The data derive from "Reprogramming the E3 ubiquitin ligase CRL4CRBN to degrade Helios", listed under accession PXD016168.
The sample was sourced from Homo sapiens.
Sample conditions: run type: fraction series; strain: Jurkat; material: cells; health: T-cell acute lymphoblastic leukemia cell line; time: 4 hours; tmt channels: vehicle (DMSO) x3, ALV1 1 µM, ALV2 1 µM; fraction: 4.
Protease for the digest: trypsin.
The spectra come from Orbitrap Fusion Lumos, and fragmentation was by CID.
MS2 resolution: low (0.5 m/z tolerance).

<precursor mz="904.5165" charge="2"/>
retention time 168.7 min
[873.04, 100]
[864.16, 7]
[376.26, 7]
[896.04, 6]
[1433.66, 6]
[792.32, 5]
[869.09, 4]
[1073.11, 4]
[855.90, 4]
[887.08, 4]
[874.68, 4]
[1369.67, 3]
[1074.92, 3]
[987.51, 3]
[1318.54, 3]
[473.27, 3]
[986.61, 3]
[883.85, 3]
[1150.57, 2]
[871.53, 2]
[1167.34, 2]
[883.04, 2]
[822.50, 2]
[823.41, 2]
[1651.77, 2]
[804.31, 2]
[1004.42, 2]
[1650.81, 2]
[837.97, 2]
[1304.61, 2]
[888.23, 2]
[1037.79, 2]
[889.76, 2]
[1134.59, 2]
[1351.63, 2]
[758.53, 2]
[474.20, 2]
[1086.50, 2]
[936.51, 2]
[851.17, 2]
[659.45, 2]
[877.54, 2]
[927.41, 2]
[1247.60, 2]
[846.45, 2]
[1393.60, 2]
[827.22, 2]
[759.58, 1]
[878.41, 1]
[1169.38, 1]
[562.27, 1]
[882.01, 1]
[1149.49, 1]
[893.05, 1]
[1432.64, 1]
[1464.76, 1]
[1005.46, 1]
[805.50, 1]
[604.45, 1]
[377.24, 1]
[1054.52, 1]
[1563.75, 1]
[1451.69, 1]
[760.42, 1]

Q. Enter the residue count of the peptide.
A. Its length is 12 residues.

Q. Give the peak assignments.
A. 376.26 y1+; 377.24 y1+ iso1; 473.27 y2-H2O+; 804.31 y5-H2O+; 822.50 y5+; 986.61 b7+

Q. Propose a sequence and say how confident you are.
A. {"[TMT6plex]-DISNTLIM[Oxidation]LADK[TMT6plex]": 0.98}